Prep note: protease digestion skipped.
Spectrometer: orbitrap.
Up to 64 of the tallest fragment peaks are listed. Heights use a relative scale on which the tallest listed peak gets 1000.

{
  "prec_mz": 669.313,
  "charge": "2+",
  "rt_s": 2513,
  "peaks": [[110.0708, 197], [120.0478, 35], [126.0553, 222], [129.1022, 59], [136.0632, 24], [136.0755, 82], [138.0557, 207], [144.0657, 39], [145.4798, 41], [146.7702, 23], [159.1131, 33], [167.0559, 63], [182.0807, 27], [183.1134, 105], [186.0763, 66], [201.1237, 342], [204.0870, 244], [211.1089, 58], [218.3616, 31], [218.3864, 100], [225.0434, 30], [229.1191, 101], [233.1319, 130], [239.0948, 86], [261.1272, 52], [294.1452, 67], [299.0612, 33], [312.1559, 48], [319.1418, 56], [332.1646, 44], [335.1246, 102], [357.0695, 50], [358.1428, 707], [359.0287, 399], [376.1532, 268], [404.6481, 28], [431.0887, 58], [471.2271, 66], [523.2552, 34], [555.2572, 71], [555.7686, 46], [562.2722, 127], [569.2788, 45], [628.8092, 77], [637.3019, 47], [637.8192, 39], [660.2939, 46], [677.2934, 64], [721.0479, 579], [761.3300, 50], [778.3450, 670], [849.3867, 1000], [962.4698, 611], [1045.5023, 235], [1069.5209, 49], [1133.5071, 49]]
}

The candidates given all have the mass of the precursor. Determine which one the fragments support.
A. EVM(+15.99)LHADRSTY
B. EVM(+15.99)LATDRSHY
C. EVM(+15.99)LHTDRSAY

Option B: EVM(+15.99)LATDRSHY.

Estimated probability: 0.99
Assignments: {"imm H": 110.07, "imm Y": 136.08, "y1": 182.08, "a2": 201.12, "b2-H2O": 211.11, "b2": 229.12, "int. M(+15.99)L-CO": 233.13, "int. M(+15.99)L": 261.13, "b3-CH4SO": 312.16, "y2": 319.14, "int. M(+15.99)LA": 332.16, "b3-H2O": 358.14, "b3": 376.15, "b4-H2O": 471.23, "y9-CH4SO^2": 523.26, "y9^2": 555.26, "y4": 562.27, "y5": 677.29, "y6-NH3": 761.33, "y6": 778.35, "y7": 849.39, "y8": 962.47, "y9-CH4SO": 1045.50}